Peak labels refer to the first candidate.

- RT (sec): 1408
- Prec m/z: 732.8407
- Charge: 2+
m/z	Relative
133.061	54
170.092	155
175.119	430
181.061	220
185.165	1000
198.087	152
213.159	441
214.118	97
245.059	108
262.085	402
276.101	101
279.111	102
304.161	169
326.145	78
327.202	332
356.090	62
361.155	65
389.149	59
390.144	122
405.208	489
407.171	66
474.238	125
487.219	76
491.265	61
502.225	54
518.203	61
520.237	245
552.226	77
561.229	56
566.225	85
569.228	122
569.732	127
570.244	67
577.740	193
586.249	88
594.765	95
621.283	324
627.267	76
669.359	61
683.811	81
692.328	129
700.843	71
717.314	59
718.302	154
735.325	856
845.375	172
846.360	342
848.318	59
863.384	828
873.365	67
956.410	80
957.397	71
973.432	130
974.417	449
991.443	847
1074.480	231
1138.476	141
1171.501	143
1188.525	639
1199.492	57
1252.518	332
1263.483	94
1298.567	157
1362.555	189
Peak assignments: {"y1": 175.119, "a2": 185.165, "b2": 213.159, "int VN": 214.118, "int NM(+15.99)": 262.085, "int M(+15.99)Q": 276.101, "y2": 304.161, "b3": 327.202, "int VNM(+15.99)": 361.155, "int NM(+15.99)Q": 390.144, "y3": 405.208, "b4": 474.238, "y8-H2O(2+)": 487.219, "y4-H2O": 502.225, "int NM(+15.99)QQ": 518.203, "y4": 520.237, "y9-NH3(2+)": 561.229, "y5": 621.283, "prec-CH4SO(2+)": 700.843, "y6-H2O": 717.314, "y6-NH3": 718.302, "y6": 735.325, "y7-H2O": 845.375, "y7-NH3": 846.360, "y7": 863.384, "y8-H2O": 973.432, "y8-NH3": 974.417, "y8": 991.443, "y9-CH4SO": 1074.480, "y9": 1138.476, "y10-CH4SO": 1188.525, "y10": 1252.518}
Possible sequences:
  LVNM(+15.99)QQNTDTER [99%]
Elemental formula: C57H97N19O24S | Theoretical neutral mass: 1463.6675 Da | Error: -0.4 ppm | Protein: Uncharacterized protein (AXG93_3661s1240, A0A176VJH5) | Measured neutral mass: 1463.667 Da | Order not fixed by the main ion series: L1-V2

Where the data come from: organism=Marchantia polymorpha. The digesting enzyme was trypsin. The spectra come from Orbitrap Exploris 480, and fragmentation was by HCD.